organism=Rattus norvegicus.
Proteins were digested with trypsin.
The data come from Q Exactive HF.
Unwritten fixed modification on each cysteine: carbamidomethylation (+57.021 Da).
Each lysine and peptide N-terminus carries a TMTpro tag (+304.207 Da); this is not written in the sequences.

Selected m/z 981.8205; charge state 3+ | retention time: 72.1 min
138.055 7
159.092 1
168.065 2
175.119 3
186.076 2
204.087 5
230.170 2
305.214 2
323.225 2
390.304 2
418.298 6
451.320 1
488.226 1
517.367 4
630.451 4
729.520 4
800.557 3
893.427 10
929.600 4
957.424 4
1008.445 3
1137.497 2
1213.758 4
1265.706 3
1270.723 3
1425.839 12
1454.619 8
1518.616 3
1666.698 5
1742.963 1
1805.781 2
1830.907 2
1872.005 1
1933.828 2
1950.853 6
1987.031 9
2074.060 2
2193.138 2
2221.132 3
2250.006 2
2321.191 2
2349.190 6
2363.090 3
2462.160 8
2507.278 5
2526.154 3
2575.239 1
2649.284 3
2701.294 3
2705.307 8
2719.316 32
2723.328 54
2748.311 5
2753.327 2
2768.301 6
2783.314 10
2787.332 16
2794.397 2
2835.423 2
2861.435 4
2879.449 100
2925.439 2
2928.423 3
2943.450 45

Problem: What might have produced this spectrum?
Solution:
* IVIVAEQRPDSTEEDSFQWM[Oxidation]SR: 99%

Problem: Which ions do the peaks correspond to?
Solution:
159.092: W immonium
175.119: y1
305.214: intact tag
390.304: a1
418.298: b1
517.367: b2
630.451: b3
729.520: b4
800.557: b5
893.427: y7-CH4SO
929.600: b6
957.424: y7
1137.497: y9-CH4SO
1213.758: b8
1425.839: b10
1454.619: y12-CH4SO
1518.616: y12
1666.698: y14-CH4SO
1742.963: b13
1872.005: b14
1950.853: y16-CH4SO
1987.031: b15
2074.060: b16
2193.138: a17
2221.132: b17
2250.006: y19-CH4SO
2321.191: a18
2349.190: b18
2363.090: y20-CH4SO
2462.160: y21-CH4SO
2526.154: y21
2943.450: precursor